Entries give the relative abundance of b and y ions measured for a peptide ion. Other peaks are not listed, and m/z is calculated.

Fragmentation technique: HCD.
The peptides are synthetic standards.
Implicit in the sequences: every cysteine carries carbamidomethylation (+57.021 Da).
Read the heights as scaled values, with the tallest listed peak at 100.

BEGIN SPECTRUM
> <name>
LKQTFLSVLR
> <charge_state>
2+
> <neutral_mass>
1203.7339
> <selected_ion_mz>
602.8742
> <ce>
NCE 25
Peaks
175.119	6 y1+,
242.186	50 b2+,
288.203	4 y2+,
370.245	22 b3+,
387.271	3 y3+,
471.293	6 b4+,
474.303	14 y4+,
482.285	4 y8++,
546.332	36 y9++,
587.388	18 y5+,
618.361	20 b5+,
731.445	12 b6+,
734.456	17 y6+,
818.477	1 b7+,
835.504	43 y7+,
917.545	1 b8+,
963.562	100 y8+,
1030.630	1 b9+
END SPECTRUM

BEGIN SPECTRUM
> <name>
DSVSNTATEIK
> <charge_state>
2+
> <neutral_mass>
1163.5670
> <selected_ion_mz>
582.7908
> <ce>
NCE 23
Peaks
147.113	11 y1+,
203.066	21 b2+,
260.197	9 y2+,
302.135	14 b3+,
389.167	12 b4+,
389.239	4 y3+,
432.227	2 y8++,
481.761	26 y9++,
490.287	11 y4+,
503.210	1 b5+,
561.324	15 y5+,
604.257	5 b6+,
662.372	16 y6+,
675.294	2 b7+,
776.415	25 y7+,
863.447	100 y8+,
905.385	1 b9+,
962.515	16 y9+,
1018.469	2 b10+
END SPECTRUM

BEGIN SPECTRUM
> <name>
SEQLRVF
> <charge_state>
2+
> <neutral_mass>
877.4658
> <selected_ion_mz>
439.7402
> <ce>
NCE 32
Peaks
166.086	16 y1+,
217.082	24 b2+,
265.155	5 y2+,
345.140	5 b3+,
421.256	17 y3+,
534.340	45 y4+,
614.326	11 b5+,
662.398	100 y5+,
791.441	6 y6+
END SPECTRUM

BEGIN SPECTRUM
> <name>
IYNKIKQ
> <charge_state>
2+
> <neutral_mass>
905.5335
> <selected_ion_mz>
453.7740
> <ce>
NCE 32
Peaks
147.076	58 y1+,
275.171	74 y2+,
277.155	20 b2+,
388.255	29 y3+,
391.198	11 b3+,
397.232	27 y6++,
516.350	25 y4+,
519.293	64 b4+,
630.393	100 y5+,
632.377	23 b5+,
793.457	89 y6+
END SPECTRUM

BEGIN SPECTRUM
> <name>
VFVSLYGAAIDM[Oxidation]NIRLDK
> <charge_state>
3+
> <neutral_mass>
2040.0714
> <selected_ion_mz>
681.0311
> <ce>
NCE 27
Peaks
147.113	4 y1+,
247.144	100 b2+,
262.140	3 y2+,
346.213	11 b3+,
375.224	2 y3+,
433.245	4 b4+,
510.761	2 y8++,
531.325	5 y4+,
567.303	2 y9++,
602.821	5 y10++,
638.340	6 y11++,
666.851	37 y12++,
748.382	62 y13++,
758.452	2 y6+,
804.924	24 y14++,
848.440	94 y15++,
890.477	2 b16++,
897.975	96 y16++,
905.487	6 y7+,
971.509	15 y17++,
1020.514	7 y8+,
1133.598	4 y9+,
1204.635	4 y10+,
1275.673	1 y11+,
1332.694	4 y12+,
1495.757	1 y13+
END SPECTRUM

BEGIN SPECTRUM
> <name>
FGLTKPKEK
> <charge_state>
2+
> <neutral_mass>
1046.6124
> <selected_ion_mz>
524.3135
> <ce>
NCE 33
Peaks
147.113	42 y1+,
205.097	36 b2+,
276.155	12 y2+,
315.203	4 y5++,
318.181	9 b3+,
365.727	8 y6++,
404.250	9 y3+,
419.229	14 b4+,
422.269	21 y7++,
450.779	53 y8++,
501.303	100 y4+,
547.324	3 b5+,
629.398	30 y5+,
730.446	56 y6+,
772.472	8 b7+,
843.530	15 y7+,
900.551	33 y8+
END SPECTRUM

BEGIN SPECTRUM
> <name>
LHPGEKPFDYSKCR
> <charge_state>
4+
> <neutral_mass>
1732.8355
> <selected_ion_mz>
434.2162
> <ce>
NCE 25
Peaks
251.150	28 b2+,
335.150	2 y2+,
357.174	8 y5++,
358.168	5 y8+++,
462.887	2 y11+++,
463.245	2 y3+,
488.221	2 y7++,
495.238	100 y12+++,
534.267	1 b5+,
536.748	12 y8++,
540.924	6 y13+++,
550.277	3 y4+,
600.795	2 y9++,
665.316	1 y10++,
693.827	6 y11++,
713.340	1 y5+,
828.367	1 y6+,
1072.488	1 y8+
END SPECTRUM

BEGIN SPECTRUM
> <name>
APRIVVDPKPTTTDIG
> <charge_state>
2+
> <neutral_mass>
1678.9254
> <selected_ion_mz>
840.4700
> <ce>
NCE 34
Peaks
325.198	4 b3+,
537.351	3 b5+,
636.419	6 b6+,
704.346	9 y7+,
746.412	6 b14++,
751.446	100 b7+,
802.954	1 b15++,
848.499	1 b8+,
929.494	15 y9+,
976.594	13 b9+
END SPECTRUM

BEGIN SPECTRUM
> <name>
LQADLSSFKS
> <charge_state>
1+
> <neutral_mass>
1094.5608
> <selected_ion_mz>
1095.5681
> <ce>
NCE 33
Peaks
234.145	44 y2+,
242.150	100 b2+,
313.187	24 b3+,
381.213	14 y3+,
428.214	81 b4+,
468.245	28 y4+,
541.298	17 b5+,
555.277	40 y5+,
628.330	9 b6+,
668.361	26 y6+,
715.362	7 b7+,
783.388	12 y7+,
854.425	17 y8+,
862.430	3 b8+,
982.484	4 y9+,
990.525	3 b9+
END SPECTRUM

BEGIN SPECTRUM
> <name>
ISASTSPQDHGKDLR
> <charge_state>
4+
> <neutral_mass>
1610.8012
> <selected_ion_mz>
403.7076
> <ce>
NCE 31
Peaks
175.119	9 y1+,
201.123	10 b2+,
272.160	2 b3+,
288.203	100 y2+,
294.677	2 y5++,
355.853	26 y9+++,
359.193	2 b4+,
363.206	17 y6++,
384.863	2 y10+++,
403.230	8 y3+,
420.720	6 y7++,
484.749	10 y8++,
531.325	4 y4+,
533.275	73 y9++,
576.791	16 y10++,
588.346	16 y5+,
627.315	7 y11++,
670.831	14 y12++,
725.405	18 y6+,
840.432	12 y7+,
968.491	4 y8+,
1024.469	16 b10+,
1065.544	3 y9+
END SPECTRUM

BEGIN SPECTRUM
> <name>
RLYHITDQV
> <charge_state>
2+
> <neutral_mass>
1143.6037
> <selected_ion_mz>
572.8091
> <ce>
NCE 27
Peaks
118.086	2 y1+,
246.145	18 y2+,
270.192	4 b2+,
285.661	6 b4++,
342.203	7 b5++,
361.172	11 y3+,
392.727	19 b6++,
433.256	12 b3+,
450.240	69 b7++,
462.219	16 y4+,
514.270	100 b8++,
570.315	41 b4+,
575.304	4 y5+,
683.399	57 b5+,
712.362	5 y6+,
784.446	24 b6+,
875.426	2 y7+,
899.473	43 b7+,
1027.532	5 b8+
END SPECTRUM